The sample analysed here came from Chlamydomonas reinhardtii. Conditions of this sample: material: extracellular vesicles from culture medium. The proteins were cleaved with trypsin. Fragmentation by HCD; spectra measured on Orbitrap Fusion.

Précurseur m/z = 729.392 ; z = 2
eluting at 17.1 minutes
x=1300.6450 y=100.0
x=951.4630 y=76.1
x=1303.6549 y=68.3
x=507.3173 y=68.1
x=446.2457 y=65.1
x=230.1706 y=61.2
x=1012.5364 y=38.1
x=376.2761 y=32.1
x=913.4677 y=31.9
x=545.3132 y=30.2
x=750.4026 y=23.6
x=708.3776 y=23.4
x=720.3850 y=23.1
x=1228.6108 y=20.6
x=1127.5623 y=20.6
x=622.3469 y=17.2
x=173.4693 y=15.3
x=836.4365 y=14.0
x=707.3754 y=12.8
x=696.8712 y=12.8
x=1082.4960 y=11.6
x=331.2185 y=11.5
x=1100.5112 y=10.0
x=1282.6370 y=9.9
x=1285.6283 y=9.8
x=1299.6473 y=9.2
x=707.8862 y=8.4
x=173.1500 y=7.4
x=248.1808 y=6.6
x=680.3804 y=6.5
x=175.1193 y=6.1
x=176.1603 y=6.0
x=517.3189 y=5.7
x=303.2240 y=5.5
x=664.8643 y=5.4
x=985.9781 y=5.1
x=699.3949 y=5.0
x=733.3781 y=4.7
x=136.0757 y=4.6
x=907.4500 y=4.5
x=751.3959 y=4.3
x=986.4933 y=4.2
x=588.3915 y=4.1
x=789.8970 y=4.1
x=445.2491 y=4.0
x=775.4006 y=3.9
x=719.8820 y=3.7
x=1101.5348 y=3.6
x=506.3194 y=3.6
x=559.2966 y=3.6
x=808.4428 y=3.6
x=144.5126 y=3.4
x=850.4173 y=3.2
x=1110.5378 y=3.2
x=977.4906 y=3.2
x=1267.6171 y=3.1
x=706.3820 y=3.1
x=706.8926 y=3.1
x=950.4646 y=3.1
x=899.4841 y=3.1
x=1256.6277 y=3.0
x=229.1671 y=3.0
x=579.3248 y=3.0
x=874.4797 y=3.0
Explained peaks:
* 136.0757 = imm Y
* 230.1706 = cleaved tag
* 303.2240 = a1
* 331.2185 = b1
* 376.2761 = y1
* 446.2457 = b2
* 507.3173 = y2
* 517.3189 = a3
* 545.3132 = b3
* 622.3469 = y3
* 680.3804 = a4
* 708.3776 = b4
* 720.3850 = p-H2O++
* 733.3781 = y4-NH3
* 750.4026 = y4
* 808.4428 = a5
* 836.4365 = b5
* 913.4677 = y5
* 951.4630 = b6
* 1012.5364 = y6
* 1082.4960 = b7
* 1110.5378 = y7-NH3
* 1127.5623 = y7
Leading candidate: (+229.16)-TDVYQDMK(+229.16)
Confidence: confident
Mods: a TMT 6/10/11-plex tag on the N-terminus and a TMT 6/10/11-plex tag on K8
Elemental formula: C58[13C]8H106N12[15N]2O20S
Theoretical neutral mass: 1456.7638 Da
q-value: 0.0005
From protein: Phosphoinositide phospholipase C (plc, I6PEB9)
Stretches of unproven order: none